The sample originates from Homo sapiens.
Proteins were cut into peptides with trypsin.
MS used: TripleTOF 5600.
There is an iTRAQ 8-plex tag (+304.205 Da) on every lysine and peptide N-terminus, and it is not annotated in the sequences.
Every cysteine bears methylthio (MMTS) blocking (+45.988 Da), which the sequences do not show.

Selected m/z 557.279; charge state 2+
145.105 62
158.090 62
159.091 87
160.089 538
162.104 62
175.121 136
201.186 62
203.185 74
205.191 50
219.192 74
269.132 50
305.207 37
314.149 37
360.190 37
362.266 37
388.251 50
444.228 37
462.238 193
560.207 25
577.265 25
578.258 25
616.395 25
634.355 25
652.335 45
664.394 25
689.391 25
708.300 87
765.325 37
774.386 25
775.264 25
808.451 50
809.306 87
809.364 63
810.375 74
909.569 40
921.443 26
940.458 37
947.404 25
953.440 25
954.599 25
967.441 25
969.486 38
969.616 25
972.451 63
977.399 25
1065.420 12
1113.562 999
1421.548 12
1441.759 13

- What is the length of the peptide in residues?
  Residue count: 7.

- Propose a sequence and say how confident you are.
  TMDASER
Probability correct: 95%

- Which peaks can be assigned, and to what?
  175.121 y1, 444.228 y4-H2O, 462.238 y4, 577.265 y5, 652.335 b3, 708.300 y6, 921.443 b6-H2O, 1113.562 parent

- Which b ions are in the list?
  b3.

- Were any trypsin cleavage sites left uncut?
  No, none.

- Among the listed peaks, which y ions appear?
  y1, y4, y5 and y6.